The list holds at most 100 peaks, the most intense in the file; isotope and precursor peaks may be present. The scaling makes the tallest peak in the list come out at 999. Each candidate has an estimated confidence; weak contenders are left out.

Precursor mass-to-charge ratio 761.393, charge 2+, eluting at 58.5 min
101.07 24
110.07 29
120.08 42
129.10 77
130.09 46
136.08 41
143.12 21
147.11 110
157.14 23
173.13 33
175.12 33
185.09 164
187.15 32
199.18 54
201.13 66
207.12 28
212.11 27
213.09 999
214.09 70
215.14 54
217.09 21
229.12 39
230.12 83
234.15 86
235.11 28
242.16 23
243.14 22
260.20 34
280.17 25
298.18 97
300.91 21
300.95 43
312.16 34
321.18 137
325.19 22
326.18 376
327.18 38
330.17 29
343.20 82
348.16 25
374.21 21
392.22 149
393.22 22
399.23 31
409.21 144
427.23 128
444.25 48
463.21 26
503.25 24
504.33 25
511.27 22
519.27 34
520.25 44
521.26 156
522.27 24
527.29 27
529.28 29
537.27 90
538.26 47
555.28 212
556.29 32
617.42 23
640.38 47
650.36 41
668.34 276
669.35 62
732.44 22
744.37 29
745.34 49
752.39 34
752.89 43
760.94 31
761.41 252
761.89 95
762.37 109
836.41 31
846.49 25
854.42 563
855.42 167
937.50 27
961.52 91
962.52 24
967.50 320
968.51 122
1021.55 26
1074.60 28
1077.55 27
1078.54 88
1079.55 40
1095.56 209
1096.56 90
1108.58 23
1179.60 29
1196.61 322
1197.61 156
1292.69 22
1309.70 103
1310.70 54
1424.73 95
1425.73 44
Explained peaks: 101.07 Imm-Q; 120.08 Imm-F; 129.10 y1-H2O; 130.09 y1-NH3; 147.11 y1; 185.09 a2; 187.15 internal IT-CO; 201.13 internal DI-CO; 212.11 internal TQ-H2O; 213.09 b2; 214.09 b2 isotope; 215.14 internal IT; 229.12 internal DI; 230.12 internal TQ; 234.15 y2; 242.16 internal QI; 298.18 a3; 312.16 internal DIT-H2O; 321.18 y3; 325.19 internal ITQ-H2O; 326.18 b3; 327.18 b3 isotope; 330.17 internal DIT; 343.20 internal ITQ; 348.16 internal FEA; 374.21 y4-H2O; 392.22 y4; 393.22 y4 isotope; 399.23 a4; 409.21 b4-H2O; 427.23 b4; 503.25 y5-H2O; 521.26 y5; 522.27 y5 isotope; 527.29 a5; 529.28 internal TQIW; 537.27 b5-H2O; 538.26 b5-NH3; 555.28 b5; 556.29 b5 isotope; 650.36 b6-H2O; 752.39 p-H2O++; 752.89 p-H2O++ isotope; 836.41 y7-H2O; 854.42 y7; 855.42 y7 isotope; 967.50 y8; 968.51 y8 isotope; 1077.55 y9-H2O; 1078.54 y9-NH3; 1079.55 y9-NH3 isotope; 1095.56 y9; 1096.56 y9 isotope; 1196.61 y10; 1197.61 y10 isotope; 1309.70 y11; 1310.70 y11 isotope; 1424.73 y12; 1425.73 y12 isotope
Putative peptide: PDITQIWFEASSK
Estimated probability: 99%
Molecular formula: C70H104N16O22 | Matched intensity: 77% | Cleavages seen: 11 of 12 | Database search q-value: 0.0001 | Residues whose order the peaks leave open: W7-F8

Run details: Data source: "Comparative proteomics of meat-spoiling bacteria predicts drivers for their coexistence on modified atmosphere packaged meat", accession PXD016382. Conditions of this sample: material: bacterial cells; medium: meat simulation medium; time: exponential growth phase. Protein digestion was performed with trypsin. Acquisition details: instrument Q Exactive HF-X, fragmentation HCD.